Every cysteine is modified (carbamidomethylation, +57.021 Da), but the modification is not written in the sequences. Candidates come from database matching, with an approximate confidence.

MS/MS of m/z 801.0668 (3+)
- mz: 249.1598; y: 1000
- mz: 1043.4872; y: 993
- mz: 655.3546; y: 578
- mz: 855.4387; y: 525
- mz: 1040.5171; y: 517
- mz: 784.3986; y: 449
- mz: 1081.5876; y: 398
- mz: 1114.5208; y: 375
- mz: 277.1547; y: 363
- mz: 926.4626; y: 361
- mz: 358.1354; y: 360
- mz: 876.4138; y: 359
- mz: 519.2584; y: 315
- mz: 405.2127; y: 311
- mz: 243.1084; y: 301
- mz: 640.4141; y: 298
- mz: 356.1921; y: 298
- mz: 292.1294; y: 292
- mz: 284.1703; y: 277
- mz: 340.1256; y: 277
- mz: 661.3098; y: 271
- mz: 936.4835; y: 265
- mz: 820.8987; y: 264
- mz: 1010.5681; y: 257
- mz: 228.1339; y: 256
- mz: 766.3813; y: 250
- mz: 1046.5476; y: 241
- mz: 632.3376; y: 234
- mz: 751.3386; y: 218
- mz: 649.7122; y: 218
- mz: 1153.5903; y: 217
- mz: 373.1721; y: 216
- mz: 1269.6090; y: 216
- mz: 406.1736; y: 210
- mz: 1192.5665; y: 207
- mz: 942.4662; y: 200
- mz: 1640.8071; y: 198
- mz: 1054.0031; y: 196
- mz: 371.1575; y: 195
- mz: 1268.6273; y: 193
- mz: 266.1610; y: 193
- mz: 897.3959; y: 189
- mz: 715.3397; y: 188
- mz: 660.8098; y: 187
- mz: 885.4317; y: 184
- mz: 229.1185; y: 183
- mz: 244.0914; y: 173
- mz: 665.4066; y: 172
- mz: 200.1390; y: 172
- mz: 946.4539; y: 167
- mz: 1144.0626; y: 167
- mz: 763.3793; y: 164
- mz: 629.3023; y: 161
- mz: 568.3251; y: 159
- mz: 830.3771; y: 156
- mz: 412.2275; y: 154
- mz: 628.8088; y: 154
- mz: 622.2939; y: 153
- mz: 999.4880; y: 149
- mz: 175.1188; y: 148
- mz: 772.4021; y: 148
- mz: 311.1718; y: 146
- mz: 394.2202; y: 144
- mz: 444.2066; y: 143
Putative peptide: IYQNIQDGSLDLNAAESGVQHK with an M+1 precursor
Chance of being right: 90%
Calculated monoisotopic mass: 2399.1717 Da
Explained intensity: 57%
Precursor neutral mass: 2400.179 Da (M+1 peak)
Fragment matches:
249.16 → a2
655.35 → y6
855.44 → y8
1040.52 → y10
784.40 → y7
277.15 → b2
926.46 → y9
876.41 → y17-NH3++
519.26 → b4
405.21 → b3
243.11 → QN internal
356.19 → QNI internal
292.13 → YQ internal
284.17 → y2
820.90 → y16++
228.13 → NI internal
766.38 → y7-H2O
632.34 → b5
1153.59 → y11
373.17 → DGSL internal
406.17 → YQN internal
1640.81 → y16
1054.00 → y20-NH3++
1268.63 → y12
266.16 → y2-H2O
229.12 → LD internal
244.09 → QD internal
200.14 → NI-CO internal
1144.06 → y21++
763.38 → y15++
568.33 → y5
412.23 → y3
394.22 → y3-H2O

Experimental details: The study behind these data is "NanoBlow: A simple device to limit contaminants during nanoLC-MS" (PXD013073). The sample originates from Mus musculus. Experimental condition: material: brain tryptic digest; dose: 100 ng peptide injected. For digestion, trypsin was used. Run on Q Exactive, fragmented with HCD.